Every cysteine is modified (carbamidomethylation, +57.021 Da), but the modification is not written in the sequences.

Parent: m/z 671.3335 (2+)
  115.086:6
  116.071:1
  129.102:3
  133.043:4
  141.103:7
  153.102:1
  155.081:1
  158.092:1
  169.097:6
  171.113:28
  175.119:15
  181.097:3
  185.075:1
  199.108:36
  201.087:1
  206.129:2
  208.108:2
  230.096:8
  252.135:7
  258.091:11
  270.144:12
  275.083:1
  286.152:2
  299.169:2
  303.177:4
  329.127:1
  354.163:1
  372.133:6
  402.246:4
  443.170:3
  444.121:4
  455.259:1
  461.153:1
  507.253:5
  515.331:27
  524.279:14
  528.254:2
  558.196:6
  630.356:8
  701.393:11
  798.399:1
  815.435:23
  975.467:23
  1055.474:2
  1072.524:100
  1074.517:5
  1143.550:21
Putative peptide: TPAPCNADLVQR (prob. 0.99)
Mods: only the fixed ones
Elemental formula: C55H92N18O19S
Error: +1.3 ppm
Matched intensity: 87%
Cleavages seen: 10 of 11
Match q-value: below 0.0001
Protein: Oxaloacetate decarboxylase alpha chain (oadA, A0A0B7GW12)
Protein positions: 375-386
Fragment matches:
| m/z | ion |
|---|---|
| 133.043 | imm. C(cam) |
| 141.103 | int. PA-CO |
| 158.092 | y1-NH3 |
| 169.097 | int. PA |
| 171.113 | a2 |
| 175.119 | y1 |
| 181.097 | b2-H2O |
| 199.108 | b2 |
| 230.096 | int. PC-CO |
| 252.135 | b3-H2O |
| 258.091 | int. PC |
| 270.144 | b3 |
| 275.083 | int. CN |
| 286.152 | y2-NH3 |
| 303.177 | y2 |
| 329.127 | int. APC |
| 372.133 | int. PCN |
| 402.246 | y3 |
| 443.170 | int. APCN |
| 515.331 | y4 |
| 528.254 | y9-NH3(2+) |
| 558.196 | int. PCNAD |
| 630.356 | y5 |
| 701.393 | y6 |
| 815.435 | y7 |
| 975.467 | y8 |
| 1072.524 | y9 |
| 1143.550 | y10 |

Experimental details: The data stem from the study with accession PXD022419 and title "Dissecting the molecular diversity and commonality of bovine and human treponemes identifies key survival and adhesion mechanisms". Conditions of this sample: material: cell pellet. Digestion of the proteins employed trypsin. The instrument used was Q Exactive.